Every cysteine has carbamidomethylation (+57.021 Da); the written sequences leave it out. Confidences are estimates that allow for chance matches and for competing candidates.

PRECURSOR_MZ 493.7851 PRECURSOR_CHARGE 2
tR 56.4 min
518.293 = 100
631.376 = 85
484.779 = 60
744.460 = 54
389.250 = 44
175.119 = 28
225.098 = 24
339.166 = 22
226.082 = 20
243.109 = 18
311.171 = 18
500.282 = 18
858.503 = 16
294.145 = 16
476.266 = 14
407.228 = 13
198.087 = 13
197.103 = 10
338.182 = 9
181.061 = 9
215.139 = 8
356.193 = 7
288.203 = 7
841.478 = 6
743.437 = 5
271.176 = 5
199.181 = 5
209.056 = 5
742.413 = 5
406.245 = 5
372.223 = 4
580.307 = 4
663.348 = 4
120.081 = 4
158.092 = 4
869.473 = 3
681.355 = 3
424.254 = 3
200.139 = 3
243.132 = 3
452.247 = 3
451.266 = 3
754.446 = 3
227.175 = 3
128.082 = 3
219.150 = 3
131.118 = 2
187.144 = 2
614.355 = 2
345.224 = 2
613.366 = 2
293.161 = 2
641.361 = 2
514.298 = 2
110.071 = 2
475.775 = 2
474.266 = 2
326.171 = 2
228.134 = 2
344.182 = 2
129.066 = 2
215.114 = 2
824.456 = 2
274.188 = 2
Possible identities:
1. QNLLETIR | firm
PTMs: none; Mass error: +0.0 ppm; Matched intensity: 79%; Cleavages seen: 7 of 7
Fragment annotation: y4 518.293, y5 631.376, parent-H2O 2+ 484.779, y6 744.460, y3 389.250, y1 175.119, b2-H2O 225.098, b3-NH3 339.166, b2-NH3 226.082, b2 243.109, y4-H2O 500.282, y7 858.503, b3-H2O 338.182, TI internal 215.139, b3 356.193, y2 288.203, y7-NH3 841.478, y2-NH3 271.176, LL-CO internal 199.181, y3-NH3 372.223, b5-H2O 580.307, y1-NH3 158.092, b6-H2O 681.355, NL-CO internal 200.139, LE internal 243.132, b4-NH3 452.247, b4-H2O 451.266, LL internal 227.175, TI-CO internal 187.144, y5-NH3 614.355, y5-H2O 613.366, LET-H2O internal 326.171, NL internal 228.134, LET internal 344.182, a2 215.114

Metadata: The digesting enzyme was trypsin. Acquisition: HCD on Orbitrap Exploris 480.